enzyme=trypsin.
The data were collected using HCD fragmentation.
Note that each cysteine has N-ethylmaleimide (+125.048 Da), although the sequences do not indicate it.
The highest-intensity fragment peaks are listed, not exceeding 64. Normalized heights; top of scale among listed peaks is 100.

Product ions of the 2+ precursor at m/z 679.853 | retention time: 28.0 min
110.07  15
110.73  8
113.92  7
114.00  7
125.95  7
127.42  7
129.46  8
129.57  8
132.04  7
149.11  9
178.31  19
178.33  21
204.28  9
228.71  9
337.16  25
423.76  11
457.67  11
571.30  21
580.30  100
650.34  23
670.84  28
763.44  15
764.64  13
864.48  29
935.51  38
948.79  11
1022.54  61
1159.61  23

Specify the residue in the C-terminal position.
Arginine, R.

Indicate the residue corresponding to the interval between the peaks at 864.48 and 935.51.
Difference 71.03, in line with alanine (A) (residue mass 71.04).

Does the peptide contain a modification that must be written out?
No.

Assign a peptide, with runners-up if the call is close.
{"AQHSATLSSLSTR": "high, 99%"}

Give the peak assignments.
110.07: immonium H, 337.16: b3, 571.30: y11-H2O^2, 580.30: y11^2, 650.34: y6, 670.84: prec-H2O^2, 864.48: y8, 935.51: y9, 1022.54: y10, 1159.61: y11

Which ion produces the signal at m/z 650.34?
The signal at m/z 650.34 is annotated y6: the last 6 residues (SSLSTR), charge 1+.